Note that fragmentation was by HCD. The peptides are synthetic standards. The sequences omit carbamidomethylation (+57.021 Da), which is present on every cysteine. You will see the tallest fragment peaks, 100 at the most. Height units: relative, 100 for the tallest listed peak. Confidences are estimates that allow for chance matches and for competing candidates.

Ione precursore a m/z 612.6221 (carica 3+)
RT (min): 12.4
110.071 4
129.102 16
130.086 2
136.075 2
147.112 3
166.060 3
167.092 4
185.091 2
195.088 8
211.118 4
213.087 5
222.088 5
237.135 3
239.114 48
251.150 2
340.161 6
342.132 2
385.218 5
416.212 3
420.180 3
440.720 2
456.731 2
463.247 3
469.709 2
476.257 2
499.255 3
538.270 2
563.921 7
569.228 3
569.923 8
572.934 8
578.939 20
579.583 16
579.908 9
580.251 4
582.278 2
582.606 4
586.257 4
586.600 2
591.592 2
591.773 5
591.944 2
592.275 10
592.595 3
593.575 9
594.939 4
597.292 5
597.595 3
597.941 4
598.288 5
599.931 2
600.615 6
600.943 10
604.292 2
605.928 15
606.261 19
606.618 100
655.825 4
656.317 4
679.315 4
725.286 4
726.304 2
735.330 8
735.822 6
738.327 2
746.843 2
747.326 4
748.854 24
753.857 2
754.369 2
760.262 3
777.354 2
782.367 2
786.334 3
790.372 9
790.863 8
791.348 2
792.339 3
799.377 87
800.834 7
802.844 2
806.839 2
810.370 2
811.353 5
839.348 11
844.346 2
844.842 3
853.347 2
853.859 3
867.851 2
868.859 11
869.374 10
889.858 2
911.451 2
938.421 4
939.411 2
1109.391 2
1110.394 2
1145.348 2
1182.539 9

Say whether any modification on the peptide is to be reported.
No, none.

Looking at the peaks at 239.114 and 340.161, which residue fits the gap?
They sit 101.047 apart, and that matches threonine (T) (residue mass 101.048).

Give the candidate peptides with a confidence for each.
THTGEKPFVCSECRK, secure

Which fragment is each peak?
* 110.071 = H immonium
* 129.102 = y1-H2O
* 130.086 = y1-NH3
* 147.112 = y1
* 211.118 = a2
* 239.114 = b2
* 340.161 = b3
* 416.212 = TGEK internal
* 420.180 = y6++
* 440.720 = b8-H2O++
* 463.247 = y3
* 469.709 = y7++
* 499.255 = b9++
* 578.939 = y14+++
* 591.773 = y9++
* 606.618 = precursor-H2O+++
* 655.825 = y10++
* 679.315 = y5
* 748.854 = y12++
* 790.372 = y13-H2O++
* 790.863 = y13-NH3++
* 799.377 = y13++
* 839.348 = y6
* 938.421 = y7
* 1182.539 = y9